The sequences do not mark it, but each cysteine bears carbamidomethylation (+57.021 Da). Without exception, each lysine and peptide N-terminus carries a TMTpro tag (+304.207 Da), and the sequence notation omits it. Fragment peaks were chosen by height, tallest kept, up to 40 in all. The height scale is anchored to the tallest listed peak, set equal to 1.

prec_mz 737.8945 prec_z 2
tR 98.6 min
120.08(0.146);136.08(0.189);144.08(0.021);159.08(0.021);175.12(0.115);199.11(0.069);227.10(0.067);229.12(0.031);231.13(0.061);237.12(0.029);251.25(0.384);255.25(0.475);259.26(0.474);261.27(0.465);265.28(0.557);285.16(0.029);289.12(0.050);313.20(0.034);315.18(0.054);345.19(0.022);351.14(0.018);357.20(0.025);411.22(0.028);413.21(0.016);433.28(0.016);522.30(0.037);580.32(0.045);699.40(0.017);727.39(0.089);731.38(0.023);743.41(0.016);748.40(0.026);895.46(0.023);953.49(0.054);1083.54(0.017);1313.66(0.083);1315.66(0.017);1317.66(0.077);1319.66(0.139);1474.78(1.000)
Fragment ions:
y1	175.12
y4	522.30
y6	748.40
y7	895.46
y9	1083.54
b3	580.32
b4	727.39
b6	953.49
a4	699.40
prec	1474.78
immonium F	120.08
immonium Y	136.08
Match: SSTFPELAYR
Probability correct: 0.99
Runners-up: none found
Elemental formula: C61[13C]7H104N14[15N]2O20 | Share of listed intensity explained: 35% | Backbone bonds with an ion: 5 of 9 | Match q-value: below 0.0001 | From protein: Phenylalanine--tRNA ligase beta subunit (Farsb, A0A9J7F7M2) | Organism: Cricetulus griseus

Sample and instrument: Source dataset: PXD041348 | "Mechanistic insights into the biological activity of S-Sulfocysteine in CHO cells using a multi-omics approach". The biological material was derived from Cricetulus griseus. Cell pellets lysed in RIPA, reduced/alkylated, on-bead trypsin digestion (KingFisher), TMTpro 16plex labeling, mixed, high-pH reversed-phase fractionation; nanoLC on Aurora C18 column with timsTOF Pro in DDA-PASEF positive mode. Experimental condition: run type: fraction series; strain: CHO-K1 GS; material: cells; extract: tryptic peptides, high pH reversed-phase fraction; fraction: fraction 3. Digestion protease: trypsin. Mass spectrometer: timsTOF Pro.